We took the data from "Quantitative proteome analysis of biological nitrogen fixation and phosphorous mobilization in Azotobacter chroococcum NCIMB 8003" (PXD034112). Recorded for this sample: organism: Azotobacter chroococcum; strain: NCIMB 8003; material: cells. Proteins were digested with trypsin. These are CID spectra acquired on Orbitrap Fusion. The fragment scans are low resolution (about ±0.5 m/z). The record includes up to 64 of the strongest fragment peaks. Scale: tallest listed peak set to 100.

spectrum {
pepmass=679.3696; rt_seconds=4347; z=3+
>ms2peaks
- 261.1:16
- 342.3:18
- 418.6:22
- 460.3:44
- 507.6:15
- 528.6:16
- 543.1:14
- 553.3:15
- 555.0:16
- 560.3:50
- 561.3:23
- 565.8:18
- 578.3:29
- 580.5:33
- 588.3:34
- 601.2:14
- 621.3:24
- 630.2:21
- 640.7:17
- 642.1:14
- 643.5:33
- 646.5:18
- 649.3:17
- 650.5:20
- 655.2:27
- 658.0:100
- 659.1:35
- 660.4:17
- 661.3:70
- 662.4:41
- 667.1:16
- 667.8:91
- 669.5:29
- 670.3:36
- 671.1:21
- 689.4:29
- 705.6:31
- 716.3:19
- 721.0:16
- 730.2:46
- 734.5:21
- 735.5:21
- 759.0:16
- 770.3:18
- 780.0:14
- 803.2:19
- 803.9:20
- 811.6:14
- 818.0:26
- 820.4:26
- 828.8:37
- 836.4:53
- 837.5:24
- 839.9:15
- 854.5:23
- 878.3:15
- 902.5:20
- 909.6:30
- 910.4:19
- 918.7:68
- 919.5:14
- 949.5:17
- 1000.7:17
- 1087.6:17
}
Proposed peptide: TVETFTPTPLLFTQGAANK
ID confidence: 99%
Modifications: none; Monoisotopic mass: 2035.0626 Da; Matched intensity: 31%; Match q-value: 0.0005; Measured neutral mass: 2035.087 Da
Ion assignments: y2 (261.1), y5 (460.3), b5-H2O (560.3), b5-H2O M+1 (561.3), b5 (578.3), y11++ (580.5), y6 (588.3), b11++ (601.2), y7 (689.4), y14++ (730.2), b14-H2O++ (780.0), y15++ (803.9), y8 (836.4), y8 M+1 (837.5), y17++ (918.7), y9 (949.5), b10 (1087.6)